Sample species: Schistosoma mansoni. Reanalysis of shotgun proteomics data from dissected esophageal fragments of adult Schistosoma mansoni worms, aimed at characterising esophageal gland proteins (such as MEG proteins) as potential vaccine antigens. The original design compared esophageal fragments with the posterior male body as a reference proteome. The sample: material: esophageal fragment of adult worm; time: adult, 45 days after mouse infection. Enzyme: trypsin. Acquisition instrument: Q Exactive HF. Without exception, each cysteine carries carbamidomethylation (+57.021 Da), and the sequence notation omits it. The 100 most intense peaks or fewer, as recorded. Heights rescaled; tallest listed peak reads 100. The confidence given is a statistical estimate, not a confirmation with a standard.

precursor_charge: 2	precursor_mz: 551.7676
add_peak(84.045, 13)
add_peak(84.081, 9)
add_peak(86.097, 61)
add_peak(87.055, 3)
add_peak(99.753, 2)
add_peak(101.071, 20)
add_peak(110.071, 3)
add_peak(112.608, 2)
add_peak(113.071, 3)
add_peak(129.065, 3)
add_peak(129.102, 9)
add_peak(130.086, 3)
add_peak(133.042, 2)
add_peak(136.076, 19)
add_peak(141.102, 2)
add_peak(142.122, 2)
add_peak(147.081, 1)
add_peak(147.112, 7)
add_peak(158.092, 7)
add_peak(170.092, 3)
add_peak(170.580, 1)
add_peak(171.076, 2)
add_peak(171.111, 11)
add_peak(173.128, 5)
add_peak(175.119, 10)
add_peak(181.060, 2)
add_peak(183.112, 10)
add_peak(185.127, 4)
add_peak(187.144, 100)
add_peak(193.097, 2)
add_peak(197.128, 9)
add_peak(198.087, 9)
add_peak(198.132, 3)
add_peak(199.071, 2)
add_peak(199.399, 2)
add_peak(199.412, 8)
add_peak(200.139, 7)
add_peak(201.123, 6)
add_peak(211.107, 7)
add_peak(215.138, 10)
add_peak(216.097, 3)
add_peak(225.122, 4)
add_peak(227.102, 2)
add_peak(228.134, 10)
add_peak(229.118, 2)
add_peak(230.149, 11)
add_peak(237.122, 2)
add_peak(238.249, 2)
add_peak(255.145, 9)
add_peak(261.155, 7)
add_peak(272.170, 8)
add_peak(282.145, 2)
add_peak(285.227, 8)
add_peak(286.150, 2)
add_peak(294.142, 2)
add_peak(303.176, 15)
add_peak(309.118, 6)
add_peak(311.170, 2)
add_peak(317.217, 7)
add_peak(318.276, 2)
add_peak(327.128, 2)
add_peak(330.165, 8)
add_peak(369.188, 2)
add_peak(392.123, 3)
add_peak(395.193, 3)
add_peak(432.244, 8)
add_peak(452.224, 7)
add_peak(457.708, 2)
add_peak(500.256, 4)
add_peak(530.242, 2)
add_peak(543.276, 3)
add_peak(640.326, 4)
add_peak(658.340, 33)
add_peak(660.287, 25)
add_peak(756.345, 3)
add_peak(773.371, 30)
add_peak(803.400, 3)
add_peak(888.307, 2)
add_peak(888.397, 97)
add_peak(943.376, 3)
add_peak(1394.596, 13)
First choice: TIDLCNNPR, 0.99
PTMs: only the fixed ones; Molecular formula: C44H75N15O16S; Calculated mass: 1101.5237 Da; Mass error: -2.8 ppm; Explained intensity: 54%; Backbone bonds with an ion: 6 of 8; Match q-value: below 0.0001; From protein: Putative udp-glucose glycoprotein:glucosyltransferase (A0A3Q0KM82); Location: 1658-1666; Species: Schistosoma mansoni
Fragment assignments:
* 175.119 = y1 +R
* 272.170 = y2 +P
* 500.256 = y4 +NN
* 660.287 = y5 +C
* 773.371 = y6 +L
* 888.397 = y7 +D
* 215.138 = b2 +TI
* 330.165 = b3 +D
* 158.092 = y1-17
* 255.145 = y2-17
* 369.188 = y3-17
* 756.345 = y6-17
* 197.128 = b2-18
* 187.144 = a2
* 201.123 = int ID-28
* 229.118 = int ID
* 86.097 = immonium L/I
* 87.055 = immonium N
* 133.042 = immonium C(cam)
* 198.132 = b2-18 iso1